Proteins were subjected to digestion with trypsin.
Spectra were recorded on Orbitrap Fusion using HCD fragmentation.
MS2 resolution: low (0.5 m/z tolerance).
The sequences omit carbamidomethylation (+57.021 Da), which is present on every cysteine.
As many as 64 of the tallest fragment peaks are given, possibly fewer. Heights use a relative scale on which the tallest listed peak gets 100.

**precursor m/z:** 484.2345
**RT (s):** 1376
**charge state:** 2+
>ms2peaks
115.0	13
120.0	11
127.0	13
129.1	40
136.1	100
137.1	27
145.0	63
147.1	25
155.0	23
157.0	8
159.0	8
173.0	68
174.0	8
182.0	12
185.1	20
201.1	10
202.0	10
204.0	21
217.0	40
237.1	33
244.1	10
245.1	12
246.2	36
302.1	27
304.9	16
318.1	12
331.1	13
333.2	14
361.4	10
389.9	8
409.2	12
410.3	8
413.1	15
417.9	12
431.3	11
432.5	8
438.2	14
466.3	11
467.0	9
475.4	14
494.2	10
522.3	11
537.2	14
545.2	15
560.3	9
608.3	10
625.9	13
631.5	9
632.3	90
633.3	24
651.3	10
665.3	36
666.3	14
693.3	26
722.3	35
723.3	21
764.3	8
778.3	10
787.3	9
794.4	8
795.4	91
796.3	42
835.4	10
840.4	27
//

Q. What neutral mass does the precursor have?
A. Using (m/z − 1.00728) × 2, the mass is 966.454 Da.

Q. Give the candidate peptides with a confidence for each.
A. ATYSNEFK(+8.01)
Estimated probability: 99%

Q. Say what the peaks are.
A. imm(F) = 120.0 | imm(Y) = 136.1 | a2 = 145.0 | b2-H2O or y1 = 155.0 | b2 = 173.0 | y2 = 302.1 | b3-H2O = 318.1 | y3 = 431.3 | p-H2O²⁺ = 475.4 | b5 = 537.2 | y4 = 545.2 | y5 = 632.3 | y5 iso1 = 633.3 | y6-NH3 = 778.3 | y6 = 795.4 | y6 iso1 = 796.3

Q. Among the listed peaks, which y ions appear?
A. y2, y3, y4, y5 and y6.